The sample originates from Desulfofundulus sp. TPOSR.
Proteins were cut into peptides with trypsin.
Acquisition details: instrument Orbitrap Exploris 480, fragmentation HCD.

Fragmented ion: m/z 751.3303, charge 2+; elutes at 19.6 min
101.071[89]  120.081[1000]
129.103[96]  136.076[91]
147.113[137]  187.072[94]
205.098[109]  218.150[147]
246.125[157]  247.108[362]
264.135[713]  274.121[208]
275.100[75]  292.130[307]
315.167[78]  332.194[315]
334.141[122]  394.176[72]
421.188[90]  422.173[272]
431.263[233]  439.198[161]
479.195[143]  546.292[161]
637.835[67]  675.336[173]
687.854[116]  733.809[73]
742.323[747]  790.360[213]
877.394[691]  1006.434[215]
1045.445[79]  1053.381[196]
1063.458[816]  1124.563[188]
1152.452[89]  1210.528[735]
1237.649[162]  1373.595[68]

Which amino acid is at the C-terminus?
K, that is, lysine.

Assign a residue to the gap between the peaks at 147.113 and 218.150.
That is a gap of 71.037, so it matches alanine (A) (residue mass 71.037).

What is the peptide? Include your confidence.
QYFGESDEDVNAK
Match confidence: 0.99

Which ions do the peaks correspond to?
101.071  a1
120.081  immonium F
129.103  y1-H2O
136.076  immonium Y
147.113  y1
187.072  int(GE)
205.098  int(FG)
218.150  y2
264.135  a2
274.121  b2-H2O
292.130  b2
315.167  y3-NH3
332.194  y3
334.141  int(FGE)
421.188  b3-H2O
422.173  b3-NH3
431.263  y4
439.198  b3
479.195  b4-NH3
546.292  y5
675.336  y6
742.323  parent-H2O(2+)
790.360  y7
877.394  y8
1006.434  y9
1045.445  y10-H2O
1053.381  b9-H2O
1063.458  y10
1152.452  b10-H2O
1210.528  y11
1373.595  y12